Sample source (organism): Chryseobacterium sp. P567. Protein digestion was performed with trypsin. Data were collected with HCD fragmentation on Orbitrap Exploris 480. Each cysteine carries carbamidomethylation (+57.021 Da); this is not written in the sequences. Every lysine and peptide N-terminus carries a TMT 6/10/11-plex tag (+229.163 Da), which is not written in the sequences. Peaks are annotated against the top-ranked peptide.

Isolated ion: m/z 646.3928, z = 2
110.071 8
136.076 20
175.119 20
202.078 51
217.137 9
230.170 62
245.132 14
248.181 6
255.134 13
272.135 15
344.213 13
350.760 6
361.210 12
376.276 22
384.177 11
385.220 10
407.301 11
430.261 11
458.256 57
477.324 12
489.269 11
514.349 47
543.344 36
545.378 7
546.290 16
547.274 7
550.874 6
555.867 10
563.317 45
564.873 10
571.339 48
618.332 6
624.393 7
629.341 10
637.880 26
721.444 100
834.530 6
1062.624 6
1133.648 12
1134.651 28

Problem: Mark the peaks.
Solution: [(376.276, "y1 +K"), (477.324, "y2 +T"), (624.393, "y3 +F"), (721.444, "y4 +P"), (834.530, "y5 +I"), (344.213, "b1 +N"), (458.256, "b2 +N"), (571.339, "b3 +I"), (430.261, "a2"), (543.344, "a3"), (637.880, "precursor-NH3++"), (230.170, "intact tag")]

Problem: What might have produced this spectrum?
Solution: NNIPFTK
Est. probability: 99%